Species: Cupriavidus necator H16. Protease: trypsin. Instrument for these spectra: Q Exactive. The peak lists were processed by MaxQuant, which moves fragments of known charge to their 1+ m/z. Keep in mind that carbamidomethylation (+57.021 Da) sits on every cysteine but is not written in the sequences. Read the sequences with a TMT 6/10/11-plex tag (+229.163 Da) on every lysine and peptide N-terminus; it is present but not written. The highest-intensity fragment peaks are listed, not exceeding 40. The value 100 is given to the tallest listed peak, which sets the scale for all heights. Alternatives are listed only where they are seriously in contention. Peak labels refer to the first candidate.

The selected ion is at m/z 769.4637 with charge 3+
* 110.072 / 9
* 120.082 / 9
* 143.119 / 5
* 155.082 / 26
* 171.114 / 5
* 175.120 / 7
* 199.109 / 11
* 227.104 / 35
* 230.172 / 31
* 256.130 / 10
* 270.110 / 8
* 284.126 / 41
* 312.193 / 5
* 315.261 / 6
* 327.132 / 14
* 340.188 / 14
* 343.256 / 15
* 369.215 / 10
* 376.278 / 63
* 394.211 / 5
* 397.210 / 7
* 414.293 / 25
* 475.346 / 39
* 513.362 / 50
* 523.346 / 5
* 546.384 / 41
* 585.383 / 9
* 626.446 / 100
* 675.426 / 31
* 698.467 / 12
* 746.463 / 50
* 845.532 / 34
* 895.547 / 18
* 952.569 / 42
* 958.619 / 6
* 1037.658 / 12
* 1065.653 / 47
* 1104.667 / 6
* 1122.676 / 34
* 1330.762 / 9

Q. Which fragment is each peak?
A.
m/z 376.278: y1
m/z 475.346: y2
m/z 546.384: y3
m/z 675.426: y4
m/z 746.463: y5
m/z 845.532: y6
m/z 958.619: y7
m/z 343.256: b1
m/z 414.293: b2
m/z 513.362: b3
m/z 626.446: b4
m/z 895.547: b7
m/z 952.569: b8
m/z 1065.653: b9
m/z 1122.676: b10
m/z 1104.667: b10-H2O
m/z 1330.762: b12-H2O
m/z 315.261: a1
m/z 1037.658: a9
m/z 143.119: int. AV-CO
m/z 155.082: int. PG
m/z 171.114: int. AV
m/z 199.109: int. PE-CO
m/z 227.104: int. PE
m/z 270.110: int. PGD
m/z 284.126: int. GPE
m/z 327.132: int. PGDG
m/z 340.188: int. PEI
m/z 397.210: int. IGPE
m/z 230.172: tag ion

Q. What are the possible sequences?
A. IAVLPGDGIGPEIVAEAVK
Estimated probability: 99%
Close rivals: none close

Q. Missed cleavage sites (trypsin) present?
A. None present.

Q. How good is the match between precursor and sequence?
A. +1.3 ppm, based on a calculated m/z of 769.4627.

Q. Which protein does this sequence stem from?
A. 3-isopropylmalate dehydrogenase (leuB3, Q0K8H0), residues 3 to 21.